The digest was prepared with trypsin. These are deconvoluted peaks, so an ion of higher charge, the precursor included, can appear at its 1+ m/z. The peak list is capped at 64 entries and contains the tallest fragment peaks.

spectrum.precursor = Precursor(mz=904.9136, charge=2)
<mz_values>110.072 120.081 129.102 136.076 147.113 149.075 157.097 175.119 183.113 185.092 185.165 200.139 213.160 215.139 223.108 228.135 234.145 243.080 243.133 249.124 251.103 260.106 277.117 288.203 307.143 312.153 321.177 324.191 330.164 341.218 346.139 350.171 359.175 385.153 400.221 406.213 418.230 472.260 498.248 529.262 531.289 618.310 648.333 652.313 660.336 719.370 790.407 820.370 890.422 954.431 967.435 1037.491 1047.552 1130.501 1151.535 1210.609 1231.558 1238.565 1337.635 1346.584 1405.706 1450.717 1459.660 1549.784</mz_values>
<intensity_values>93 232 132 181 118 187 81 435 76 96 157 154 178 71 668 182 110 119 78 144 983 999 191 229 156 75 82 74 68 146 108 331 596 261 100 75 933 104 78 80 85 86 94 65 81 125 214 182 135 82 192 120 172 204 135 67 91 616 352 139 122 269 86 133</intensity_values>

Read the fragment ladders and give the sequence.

Precursor at m/z 904.9136 and 2+, hence neutral mass 1807.813 Da.

The y ions, taken from the C-terminus, build up from water plus a proton (19.018):
y1 147.113: +128.095 = K
y2 234.145: +87.032 = S
y3 321.177: +87.032 = S
y4 418.230: +97.053 = P
y6 618.310: +200.080 = a gap, perhaps A + E
y8 820.370: +202.060 = a gap, perhaps A + M, or D + S
y9 967.435: +147.065 = F
y10 1130.501: +163.066 = Y
y11 1231.558: +101.057 = T
y12 1346.584: +115.026 = D
y13 1459.660: +113.076 = L/I
Step from the last y ion to MH+: 349.16 = a gap, perhaps W + Y

b series, reading in from the N-terminus, initial value a proton (1.007):
b2 251.103: +250.096 = a gap, perhaps S + Y
b3 350.171: +99.068 = V

These steps get as far as <gap 250.096>VLDTYF<gap 202.060><gap 200.080>PSSK, leaving the gaps open. Read L as L or I.

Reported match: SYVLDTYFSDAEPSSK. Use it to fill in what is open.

SY accounts for the 250.096 gap (calc. 250.095).
SD accounts for the 202.060 gap (calc. 202.059).
AE accounts for the 200.080 gap (calc. 200.080).
Total: 1807.815 Da calculated, 1807.813 Da from the precursor.

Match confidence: confident, 99%
Fragment matches: 120.08 imm(F), 129.10 y1-H2O, 136.08 imm(Y), 147.11 y1, 223.11 a2, 234.15 y2, 251.10 b2, 312.15 internal-LDT-H2O, 321.18 y3, 330.16 internal-LDT, 350.17 b3, 400.22 y4-H2O, 418.23 y4, 529.26 y5-H2O, 618.31 y6, 820.37 y8, 967.44 y9, 1130.50 y10, 1231.56 y11, 1346.58 y12, 1459.66 y13